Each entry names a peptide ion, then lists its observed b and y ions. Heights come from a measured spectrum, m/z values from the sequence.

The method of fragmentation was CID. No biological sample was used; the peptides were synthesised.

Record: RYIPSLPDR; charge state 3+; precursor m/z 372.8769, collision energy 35
ion 175.119: 3 = y1+
ion 194.103: 25 = y3++
ion 250.645: 4 = y4++
ion 265.658: 2 = b4++
ion 290.146: 4 = y2+
ion 294.161: 1 = y5++
ion 309.174: 3 = b5++
ion 320.172: 2 = b2+
ion 342.687: 64 = y6++
ion 365.716: 2 = b6++
ion 387.199: 100 = y3+
ion 433.256: 12 = b3+
ion 500.283: 3 = y4+
ion 587.315: 2 = y5+
ion 617.341: 11 = b5+
ion 730.425: 7 = b6+

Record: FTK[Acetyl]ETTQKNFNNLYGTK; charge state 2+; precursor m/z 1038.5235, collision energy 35
ion 305.182: 13 = y3+
ion 419.229: 10 = b3+
ion 468.245: 46 = y4+
ion 535.767: 1 = y9++
ion 548.271: 19 = b4+
ion 581.329: 20 = y5+
ion 599.814: 1 = y10++
ion 634.320: 2 = b10++
ion 649.319: 13 = b5+
ion 663.844: 7 = y11++
ion 691.341: 5 = b11++
ion 695.372: 23 = y6+
ion 714.367: 19 = y12++
ion 748.362: 5 = b12++
ion 750.367: 8 = b6+
ion 764.891: 17 = y13++
ion 804.904: 8 = b13++
ion 809.415: 38 = y7+
ion 829.413: 12 = y14++
ion 878.425: 19 = b7+
ion 886.436: 5 = b14++
ion 914.947: 71 = b15++
ion 956.484: 67 = y8+
ion 965.471: 32 = b16++
ion 1006.520: 17 = b8+
ion 1070.526: 100 = y9+
ion 1120.563: 22 = b9+
ion 1198.621: 69 = y10+
ion 1267.632: 15 = b10+
ion 1326.680: 28 = y11+
ion 1381.675: 15 = b11+
ion 1427.728: 38 = y12+
ion 1495.718: 13 = b12+
ion 1528.775: 37 = y13+
ion 1608.802: 19 = b13+
ion 1657.818: 13 = y14+
ion 1771.865: 15 = b14+
ion 1828.886: 2 = b15+

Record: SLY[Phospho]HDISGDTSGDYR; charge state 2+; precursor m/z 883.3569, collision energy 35
ion 338.182: 95 = y2+
ion 435.683: 5 = y8++
ion 444.153: 13 = b3+
ion 448.681: 1 = b7++
ion 453.209: 4 = y3+
ion 477.192: 5 = b8++
ion 510.231: 16 = y4+
ion 534.705: 2 = b9++
ion 535.741: 2 = y10++
ion 581.212: 24 = b4+
ion 585.229: 5 = b10++
ion 597.263: 12 = y5+
ion 657.256: 16 = b12++
ion 661.784: 18 = y12++
ion 696.239: 79 = b5+
ion 698.310: 78 = y6+
ion 783.299: 70 = y13++
ion 796.301: 8 = b14++
ion 809.323: 85 = b6+
ion 813.337: 16 = y7+
ion 839.841: 38 = y14++
ion 870.359: 68 = y8+
ion 896.355: 10 = b7+
ion 953.376: 8 = b8+
ion 957.391: 99 = y9+
ion 1068.403: 69 = b9+
ion 1070.475: 51 = y10+
ion 1169.451: 11 = b10+
ion 1185.502: 52 = y11+
ion 1256.483: 2 = b11+
ion 1322.561: 28 = y12+
ion 1428.531: 100 = b13+
ion 1591.595: 7 = b14+

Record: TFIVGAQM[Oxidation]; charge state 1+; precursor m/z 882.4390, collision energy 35
ion 294.112: 29 = y2+
ion 362.207: 8 = b3+
ion 365.149: 13 = y3+
ion 422.170: 69 = y4+
ion 461.276: 10 = b4+
ion 518.297: 6 = b5+
ion 521.239: 100 = y5+
ion 589.334: 42 = b6+
ion 634.323: 66 = y6+
ion 717.393: 82 = b7+
ion 781.391: 2 = y7+

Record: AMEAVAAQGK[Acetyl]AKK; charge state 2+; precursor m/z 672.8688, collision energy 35
ion 203.085: 4 = b2+
ion 275.208: 3 = y2+
ion 332.127: 11 = b3+
ion 346.245: 5 = y3+
ion 351.219: 2 = y6++
ion 386.737: 2 = y7++
ion 403.165: 22 = b4+
ion 422.256: 3 = y8++
ion 471.790: 6 = y9++
ion 500.250: 7 = b10++
ion 502.233: 13 = b5+
ion 507.309: 25 = y10++
ion 516.350: 4 = y4+
ion 571.830: 28 = y11++
ion 573.372: 31 = y5+
ion 599.816: 3 = b12++
ion 637.350: 8 = y12++
ion 644.307: 10 = b7+
ion 701.430: 17 = y6+
ion 772.468: 54 = y7+
ion 829.387: 2 = b9+
ion 843.505: 100 = y8+
ion 942.573: 26 = y9+
ion 999.493: 5 = b10+
ion 1013.610: 10 = y10+
ion 1070.530: 13 = b11+
ion 1142.653: 8 = y11+
ion 1198.625: 5 = b12+

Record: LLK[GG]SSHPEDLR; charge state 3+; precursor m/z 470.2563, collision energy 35
ion 175.119: 2 = y1+
ion 227.175: 8 = b2+
ion 288.203: 48 = y2+
ion 315.166: 16 = y5++
ion 383.696: 3 = y6++
ion 390.722: 4 = b6++
ion 403.230: 1 = y3+
ion 427.212: 2 = y7++
ion 532.273: 2 = y4+
ion 561.283: 35 = b9++
ion 591.797: 100 = y9++
ion 629.325: 13 = y5+
ion 648.339: 13 = y10++
ion 780.436: 6 = b6+

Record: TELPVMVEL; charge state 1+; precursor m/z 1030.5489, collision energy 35
ion 360.213: 2 = y3+
ion 441.234: 1 = b4+
ion 491.253: 2 = y4+
ion 540.303: 10 = b5+
ion 671.343: 30 = b6+
ion 687.375: 76 = y6+
ion 770.412: 100 = b7+
ion 800.459: 29 = y7+
ion 899.454: 82 = b8+

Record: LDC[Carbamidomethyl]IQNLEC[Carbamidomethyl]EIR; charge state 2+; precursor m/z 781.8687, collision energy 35
ion 288.203: 7 = y2+
ion 389.149: 53 = b3+
ion 417.246: 13 = y3+
ion 502.233: 20 = b4+
ion 577.276: 67 = y4+
ion 587.798: 7 = y9++
ion 630.292: 27 = b5+
ion 667.813: 47 = y10++
ion 706.319: 100 = y5+
ion 725.327: 33 = y11++
ion 744.334: 27 = b6+
ion 819.403: 27 = y6+
ion 857.419: 33 = b7+
ion 933.446: 73 = y7+
ion 986.461: 27 = b8+
ion 1061.504: 73 = y8+
ion 1146.492: 7 = b9+
ion 1174.589: 47 = y9+
ion 1275.534: 13 = b10+
ion 1388.618: 27 = b11+